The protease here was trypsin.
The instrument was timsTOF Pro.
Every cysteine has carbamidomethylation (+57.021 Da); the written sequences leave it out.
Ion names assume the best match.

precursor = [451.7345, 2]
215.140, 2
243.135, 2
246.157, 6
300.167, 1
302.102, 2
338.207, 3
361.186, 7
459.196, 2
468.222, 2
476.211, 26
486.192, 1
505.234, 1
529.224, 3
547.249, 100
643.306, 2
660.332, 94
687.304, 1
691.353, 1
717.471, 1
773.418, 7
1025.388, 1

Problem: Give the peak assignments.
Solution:
ion	m/z
y(2)	246.157
y(3)	361.186
y(4)	476.211
y(5)	547.249
y(6)	660.332
y(7)	773.418
b(2)	243.135
y(6)-NH3	643.306
b(3)-H2O	338.207
a(2)	215.140
internal-ADD	302.102

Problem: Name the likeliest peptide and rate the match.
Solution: ELLADDAR, probability 99%

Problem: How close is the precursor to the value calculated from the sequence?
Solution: Since the calculated m/z is 451.7325, the error works out to +4.4 ppm.

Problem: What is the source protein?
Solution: Glucose-6-phosphate isomerase (AM587_10014250, A0A0W8C5P3), residues 25 to 32 (shared; other genes: 2).

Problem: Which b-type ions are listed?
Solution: b2.

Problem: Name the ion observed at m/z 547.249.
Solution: The signal at m/z 547.249 is annotated y(5): the last 5 residues (ADDAR), charge 1+.